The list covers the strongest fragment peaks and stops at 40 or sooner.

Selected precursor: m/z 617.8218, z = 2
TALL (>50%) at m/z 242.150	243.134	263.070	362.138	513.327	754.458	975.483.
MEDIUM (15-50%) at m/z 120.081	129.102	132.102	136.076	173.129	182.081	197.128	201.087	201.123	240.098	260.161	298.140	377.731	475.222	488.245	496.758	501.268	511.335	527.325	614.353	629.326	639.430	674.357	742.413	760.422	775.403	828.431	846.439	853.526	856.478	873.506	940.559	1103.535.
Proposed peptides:
1. M[Oxidation]DVLKATAEQI (prob. 0.99)
Chemical formula: C52H91N13O19S
Calculated monoisotopic mass: 1233.6275 Da
Intensity explained: 56%
Bonds covered: 8 of 10
Stretches of unproven order: M1-D2, K5-A6
Interpreted peaks: 132.102 is y1; 201.087 is int. AE; 242.150 is y2-H2O; 243.134 is y2-NH3; 260.161 is y2; 263.070 is b2; 298.140 is b3-CH4SO; 362.138 is b3; 475.222 is b4; 488.245 is b9^2+; 674.357 is b6; 742.413 is y7-H2O; 760.422 is y7; 775.403 is b7; 828.431 is b8-H2O; 846.439 is b8; 856.478 is y8-NH3; 873.506 is y8; 975.483 is b9; 1103.535 is b10

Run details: The sample was prepared from Homo sapiens. Conditions of this sample: extract: HLA-I bound peptides (immunoprecipitation). No protease was used to prepare these peptides. Acquired on Orbitrap Fusion Lumos with HCD.